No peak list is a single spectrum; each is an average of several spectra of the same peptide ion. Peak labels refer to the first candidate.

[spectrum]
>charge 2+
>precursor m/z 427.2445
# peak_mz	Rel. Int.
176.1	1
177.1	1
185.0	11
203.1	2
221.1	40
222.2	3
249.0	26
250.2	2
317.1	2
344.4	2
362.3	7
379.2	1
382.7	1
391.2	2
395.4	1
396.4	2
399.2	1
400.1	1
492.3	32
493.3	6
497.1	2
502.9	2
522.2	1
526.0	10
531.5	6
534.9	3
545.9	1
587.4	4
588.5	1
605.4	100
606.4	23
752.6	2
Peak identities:
605.4  y(5)
221.1  a(2)
492.3  y(4)
249.0  b(2)
606.4  b(5)
362.3  b(3)
493.3  y(4) 13C
587.4  y(5)-H2O
752.6  y(6)
588.5  y(5)-H2O 13C
Matches:
  TFLPFTK (confidence 99%)
Formula: C43H64N8O10 | Monoisotopic mass: 852.4745 Da | Matched intensity: 80% | Bond coverage: 4 of 6 | From protein: Serine--tRNA ligase, cytoplasmic (SPAC29A4.15, O14018) | Residues whose order the peaks leave open: P4-F5, T6-K7

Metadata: Taxon: Schizosaccharomyces pombe. The peptide ions were fragmented by CID. Expect fragment mass errors of up to 0.5 m/z.